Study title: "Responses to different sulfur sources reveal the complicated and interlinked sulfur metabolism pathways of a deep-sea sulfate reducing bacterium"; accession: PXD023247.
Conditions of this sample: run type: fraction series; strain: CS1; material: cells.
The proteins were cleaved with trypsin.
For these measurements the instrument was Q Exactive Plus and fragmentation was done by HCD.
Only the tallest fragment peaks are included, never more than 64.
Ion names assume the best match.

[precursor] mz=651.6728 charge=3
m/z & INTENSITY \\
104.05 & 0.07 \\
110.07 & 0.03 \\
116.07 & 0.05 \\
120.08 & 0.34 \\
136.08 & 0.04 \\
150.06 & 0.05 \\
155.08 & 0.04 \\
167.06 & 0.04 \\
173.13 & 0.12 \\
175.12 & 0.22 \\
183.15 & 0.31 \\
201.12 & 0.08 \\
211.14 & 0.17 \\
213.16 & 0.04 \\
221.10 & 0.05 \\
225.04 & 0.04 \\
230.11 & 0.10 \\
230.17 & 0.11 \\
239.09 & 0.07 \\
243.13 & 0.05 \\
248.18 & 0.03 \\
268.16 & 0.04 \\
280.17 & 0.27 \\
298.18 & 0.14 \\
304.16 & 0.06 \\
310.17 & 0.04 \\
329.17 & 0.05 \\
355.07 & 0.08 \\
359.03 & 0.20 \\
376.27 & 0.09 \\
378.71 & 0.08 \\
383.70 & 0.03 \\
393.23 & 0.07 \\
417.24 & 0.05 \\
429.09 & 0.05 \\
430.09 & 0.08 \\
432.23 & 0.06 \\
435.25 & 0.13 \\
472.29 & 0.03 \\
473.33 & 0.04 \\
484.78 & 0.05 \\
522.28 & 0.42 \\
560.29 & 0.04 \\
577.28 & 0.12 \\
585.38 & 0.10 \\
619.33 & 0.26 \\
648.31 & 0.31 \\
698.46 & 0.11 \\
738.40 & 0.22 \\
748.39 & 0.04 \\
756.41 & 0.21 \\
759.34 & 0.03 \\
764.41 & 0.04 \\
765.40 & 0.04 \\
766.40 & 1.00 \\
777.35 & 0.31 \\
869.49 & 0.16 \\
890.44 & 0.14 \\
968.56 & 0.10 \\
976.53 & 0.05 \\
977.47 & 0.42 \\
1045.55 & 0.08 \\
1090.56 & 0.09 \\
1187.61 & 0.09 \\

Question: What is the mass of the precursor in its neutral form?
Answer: The m/z less the proton mass (1.00728), all multiplied by 3, is 1951.997 Da.

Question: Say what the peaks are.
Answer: 120.08 is imm(F), 136.08 is imm(Y), 173.13 is int. LS-CO, 175.12 is y(1)+, 183.15 is int. PL-CO, 201.12 is int. LS, 211.14 is int. PL, 230.17 is whole tag, 243.13 is int. LE, 280.17 is int. PLS-H2O, 298.18 is int. PLS, 304.16 is y(2)+, 393.23 is b(1)+, 417.24 is y(3)+, 522.28 is b(2)+, 577.28 is y(4)+, 619.33 is b(3)+, 648.31 is y(5)+, 738.40 is a(4)+, 748.39 is b(4)-H2O+, 759.34 is y(6)-H2O+, 766.40 is b(4)+, 777.35 is y(6)+, 890.44 is y(7)+, 976.53 is b(6)+, 977.47 is y(8)+, 1045.55 is b(7)-H2O+, 1090.56 is y(9)+, 1187.61 is y(10)+

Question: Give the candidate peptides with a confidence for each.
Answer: (tmt)-YEPFPLSLEAC(cam)LER
Certainty: very high, 99%